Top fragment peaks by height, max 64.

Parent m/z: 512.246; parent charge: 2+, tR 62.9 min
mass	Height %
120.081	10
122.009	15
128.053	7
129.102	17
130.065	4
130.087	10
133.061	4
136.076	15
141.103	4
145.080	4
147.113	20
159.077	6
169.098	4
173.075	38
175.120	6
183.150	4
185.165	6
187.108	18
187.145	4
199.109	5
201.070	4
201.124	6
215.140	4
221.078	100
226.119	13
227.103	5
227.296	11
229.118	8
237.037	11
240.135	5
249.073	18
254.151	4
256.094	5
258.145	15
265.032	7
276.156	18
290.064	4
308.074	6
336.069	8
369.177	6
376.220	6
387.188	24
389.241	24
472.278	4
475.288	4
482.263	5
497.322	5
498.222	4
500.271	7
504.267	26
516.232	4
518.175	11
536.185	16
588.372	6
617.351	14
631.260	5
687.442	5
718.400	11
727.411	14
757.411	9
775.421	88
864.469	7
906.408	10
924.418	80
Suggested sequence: VC(+45.99)GTIDIEK, 0.99
Formula: C42H74N10O15S2; Theoretical neutral mass: 1022.4777 Da; Backbone bonds with an ion: 8 of 8; Measured neutral mass: 1022.477 Da
What each peak is: 147.113 = y1, 276.156 = y2, 389.241 = y3, 504.267 = y4, 617.351 = y5, 718.400 = y6, 775.421 = y7, 924.418 = y8, 249.073 = b2, 129.102 = y1-H2O, 130.087 = y1-NH3, 258.145 = y2-H2O, 757.411 = y7-H2O, 906.408 = y8-H2O, 221.078 = a2, 159.077 = int(GT), 187.145 = int(TI-CO), 201.124 = int(ID-CO), 215.140 = int(TI), 229.118 = int(ID), 290.064 = int(C(+45.99)GT-H2O), 308.074 = int(C(+45.99)GT), 387.188 = int(GTID)

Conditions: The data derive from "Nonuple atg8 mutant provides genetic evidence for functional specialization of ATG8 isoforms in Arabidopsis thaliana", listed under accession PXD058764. Sample: Arabidopsis thaliana. Experimental condition: strain: Col-0; material: seedlings, 7-day-old; extract: streptavidin pull-down of biotinylated proteins, on-bead trypsin digest. enzyme=trypsin. Instrument: Orbitrap Exploris 480 (fragmentation by HCD).